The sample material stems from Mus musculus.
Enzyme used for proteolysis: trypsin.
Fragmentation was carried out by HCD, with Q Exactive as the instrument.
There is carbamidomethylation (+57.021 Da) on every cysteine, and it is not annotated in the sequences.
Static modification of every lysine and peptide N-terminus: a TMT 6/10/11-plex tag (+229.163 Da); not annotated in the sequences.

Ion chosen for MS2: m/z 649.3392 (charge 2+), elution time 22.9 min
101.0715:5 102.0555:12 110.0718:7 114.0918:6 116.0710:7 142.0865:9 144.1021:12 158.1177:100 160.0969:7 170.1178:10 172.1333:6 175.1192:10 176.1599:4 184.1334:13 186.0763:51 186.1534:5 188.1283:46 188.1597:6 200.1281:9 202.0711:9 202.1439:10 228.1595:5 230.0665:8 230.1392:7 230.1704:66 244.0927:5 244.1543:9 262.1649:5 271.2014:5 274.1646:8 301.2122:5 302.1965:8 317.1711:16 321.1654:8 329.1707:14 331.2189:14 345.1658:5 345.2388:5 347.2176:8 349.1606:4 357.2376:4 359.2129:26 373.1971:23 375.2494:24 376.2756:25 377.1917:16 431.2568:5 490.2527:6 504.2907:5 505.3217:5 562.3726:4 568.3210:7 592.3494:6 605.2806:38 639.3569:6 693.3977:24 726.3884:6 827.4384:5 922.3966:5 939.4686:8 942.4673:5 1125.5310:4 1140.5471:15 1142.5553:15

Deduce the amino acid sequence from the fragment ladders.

The precursor's neutral mass is 1296.664 Da, given m/z 649.3392 and charge 2+.

y ladder from the C-terminus, baseline water + proton = 19.018:
y1 376.2756: +357.2578 = K(+229.16)
y2 505.3217: +129.0461 = E
y3 592.3494: +87.0277 = S
y4 693.3977: +101.0483 = T
y6 939.4686: +246.0709 = a mass that would fit D + M
End of the y ladder to MH+: 358.20 = E with the terminal +229.16

b series read N-terminus first; origin at a proton (1.007):
b1 359.2129: +358.2056 = E with the terminal +229.16
b2 490.2527: +131.0398 = M
b3 605.2806: +115.0279 = D
b 922.3966: +317.1160 = a mass that would fit M + W
Delta mass, final b ion to full peptide (MH+ minus water): 357.26 = K(+229.16)

The match is EMDTSEK (calculated mass 1296.664 Da).

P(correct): 99%
Annotated peaks:
102.0555	immonium E
230.1704	cleaved tag
331.2189	a1
359.2129	b1
376.2756	y1
490.2527	b2
505.3217	y2
592.3494	y3
605.2806	b3
693.3977	y4
922.3966	b6
939.4686	y6